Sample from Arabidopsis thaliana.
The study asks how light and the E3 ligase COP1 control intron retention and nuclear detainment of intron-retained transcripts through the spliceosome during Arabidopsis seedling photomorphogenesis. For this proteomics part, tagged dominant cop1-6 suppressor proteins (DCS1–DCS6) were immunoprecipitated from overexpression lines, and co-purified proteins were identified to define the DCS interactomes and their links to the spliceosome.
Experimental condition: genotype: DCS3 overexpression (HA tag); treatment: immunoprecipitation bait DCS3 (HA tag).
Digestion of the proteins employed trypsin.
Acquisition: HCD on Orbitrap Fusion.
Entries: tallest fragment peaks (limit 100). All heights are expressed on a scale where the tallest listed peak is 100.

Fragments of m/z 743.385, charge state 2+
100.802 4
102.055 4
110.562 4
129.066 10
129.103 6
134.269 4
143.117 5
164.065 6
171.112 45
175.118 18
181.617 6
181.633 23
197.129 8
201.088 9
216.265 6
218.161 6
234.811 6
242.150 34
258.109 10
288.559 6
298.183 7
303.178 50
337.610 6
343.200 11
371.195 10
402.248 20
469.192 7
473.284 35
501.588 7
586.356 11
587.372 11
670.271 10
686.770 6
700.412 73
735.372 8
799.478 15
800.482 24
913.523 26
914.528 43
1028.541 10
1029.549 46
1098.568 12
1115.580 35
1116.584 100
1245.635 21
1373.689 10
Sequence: LGAESDNVNIAVGAR (confident)
PTMs: none | Cleavages seen: 11 of 14 | Order not fixed by the main ion series: L1-G2, N9-I10, G13-A14
Labelled peaks: immonium E (102.055) | int(GA) (129.066) | a2 (143.117) | b2 (171.112) | y1 (175.118) | int(AE) (201.088) | b3 (242.150) | int(GAE) (258.109) | y3 (303.178) | a4 (343.200) | b4 (371.195) | y4 (402.248) | y5 (473.284) | b7-NH3 (670.271) | y7 (700.412) | y8 (799.478) | y9 (913.523) | y10 (1028.541) | y11-NH3 (1098.568) | y11 (1115.580)